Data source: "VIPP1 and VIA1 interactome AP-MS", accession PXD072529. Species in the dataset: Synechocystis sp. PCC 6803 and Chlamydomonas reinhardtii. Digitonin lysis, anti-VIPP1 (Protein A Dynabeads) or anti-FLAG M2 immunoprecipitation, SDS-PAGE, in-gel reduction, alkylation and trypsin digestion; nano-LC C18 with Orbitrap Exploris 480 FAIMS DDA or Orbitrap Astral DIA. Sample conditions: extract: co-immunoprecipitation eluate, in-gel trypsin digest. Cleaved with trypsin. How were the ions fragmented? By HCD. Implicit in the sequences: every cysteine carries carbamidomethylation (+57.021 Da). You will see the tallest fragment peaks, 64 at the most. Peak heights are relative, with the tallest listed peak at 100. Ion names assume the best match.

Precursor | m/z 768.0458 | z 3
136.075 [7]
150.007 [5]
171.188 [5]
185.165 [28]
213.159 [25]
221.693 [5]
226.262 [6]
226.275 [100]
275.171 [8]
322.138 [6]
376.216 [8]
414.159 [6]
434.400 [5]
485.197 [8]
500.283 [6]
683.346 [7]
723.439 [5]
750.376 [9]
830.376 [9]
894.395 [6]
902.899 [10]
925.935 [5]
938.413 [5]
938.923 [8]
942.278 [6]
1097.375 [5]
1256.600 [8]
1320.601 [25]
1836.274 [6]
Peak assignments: immonium Y 136.075, a2 185.165, b2 213.159, internal-PSND 414.159, internal-PSNDA 485.197, y6 683.346, y7 830.376, y16-NH3(2+) 894.395, y16(2+) 902.899, y17(2+) 938.413, y11-CH4SO 1256.600, y11 1320.601
Match: VIITAPSNDAPMYVM[+15.9949]GVNHEK (prob. 0.85)
Elemental formula: C100H160N26O32S2 | Calculated monoisotopic mass: 2301.1133 Da | Intensity explained: 42% | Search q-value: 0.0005